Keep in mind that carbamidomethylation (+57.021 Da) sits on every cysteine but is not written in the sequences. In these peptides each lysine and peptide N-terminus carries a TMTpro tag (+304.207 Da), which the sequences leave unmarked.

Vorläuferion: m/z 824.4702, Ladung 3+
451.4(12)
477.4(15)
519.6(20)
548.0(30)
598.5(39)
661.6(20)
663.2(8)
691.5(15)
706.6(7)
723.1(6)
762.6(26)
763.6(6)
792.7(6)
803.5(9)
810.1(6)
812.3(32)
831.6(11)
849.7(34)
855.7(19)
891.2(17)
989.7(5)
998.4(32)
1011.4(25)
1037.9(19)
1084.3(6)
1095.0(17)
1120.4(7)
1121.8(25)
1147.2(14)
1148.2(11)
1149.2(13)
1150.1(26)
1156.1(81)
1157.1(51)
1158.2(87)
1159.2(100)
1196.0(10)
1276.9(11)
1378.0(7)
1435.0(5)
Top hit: GDTLASPNSETGPGKK
P(correct): 99%
Also possible: none found
Elemental formula: C88[13C]21H182N22[15N]6O35 | Calculated monoisotopic mass: 2470.3849 Da | Share of listed intensity explained: 46% | Cleavages seen: 10 of 15 | Protein: Rho GTPase-activating protein 25 (ARHGAP25, P42331) | Location: 528-543 | Taxon: Homo sapiens | Neutral mass: 2470.389 Da | Order not fixed by the main ion series: G1-D2, T3-L4, P7-N8, P13-K15
Fragment annotation: y_1 at 451.4, y_4 at 1037.9, y_4++ at 519.6, y_5 at 1095.0, y_5++ at 548.0, y_6 at 1196.0, y_6++ at 598.5, y_7++ at 663.2, y_8++ at 706.6, y_10++ at 812.3, y_11++ at 855.7, y_12++ at 891.2, y_14++ at 998.4, b_2 at 477.4, b_4 at 691.5, b_5 at 762.6, b_6 at 849.7, b_10 at 1276.9, b_11 at 1378.0, b_12 at 1435.0, b_15++ at 1011.4, b_6-H2O at 831.6

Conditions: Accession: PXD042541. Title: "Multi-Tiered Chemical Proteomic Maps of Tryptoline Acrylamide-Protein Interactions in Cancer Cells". Species sampled: Homo sapiens. Recorded for this sample: strain: Ramos; material: cells. The protein sample was treated with trypsin for digestion. The experiment used CID for fragmentation. Expect fragment mass errors of up to 0.5 m/z.